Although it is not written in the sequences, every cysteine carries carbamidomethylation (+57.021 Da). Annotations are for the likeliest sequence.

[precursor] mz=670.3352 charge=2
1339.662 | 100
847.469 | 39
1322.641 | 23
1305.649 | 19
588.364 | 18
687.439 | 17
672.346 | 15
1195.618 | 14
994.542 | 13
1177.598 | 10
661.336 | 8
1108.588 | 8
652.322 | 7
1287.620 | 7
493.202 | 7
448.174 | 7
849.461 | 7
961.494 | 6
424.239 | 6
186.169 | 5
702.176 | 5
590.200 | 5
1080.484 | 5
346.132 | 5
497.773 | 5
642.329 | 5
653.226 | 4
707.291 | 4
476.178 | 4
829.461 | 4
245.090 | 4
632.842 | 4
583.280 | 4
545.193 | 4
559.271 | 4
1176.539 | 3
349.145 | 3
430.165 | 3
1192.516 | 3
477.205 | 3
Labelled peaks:
| m/z | ion |
|---|---|
| 1339.662 | prec |
| 847.469 | y6 |
| 588.364 | y4 |
| 687.439 | y5 |
| 1195.618 | y9 |
| 994.542 | y7 |
| 1177.598 | y9-H2O |
| 661.336 | prec-H2O^2+ |
| 1108.588 | y8 |
| 493.202 | b5 |
| 424.239 | y6^2+ |
| 1080.484 | b9 |
| 346.132 | b4 |
| 497.773 | y7^2+ |
| 653.226 | b6 |
| 476.178 | b5-NH3 |
| 1176.539 | b10-NH3 |
Candidate sequences:
1. GSSNFCVK(hib)NIK (prob. 80%)
Observed mass: 1338.656 Da

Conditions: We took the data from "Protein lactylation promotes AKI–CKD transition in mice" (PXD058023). Sampled organism(s): Mus musculus. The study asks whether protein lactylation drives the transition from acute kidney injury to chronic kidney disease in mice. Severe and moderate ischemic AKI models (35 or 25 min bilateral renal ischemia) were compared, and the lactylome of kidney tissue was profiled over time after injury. Protease for the digest: trypsin. Run on timsTOF Pro. The peak lists were processed by MaxQuant, which moves fragments of known charge to their 1+ m/z.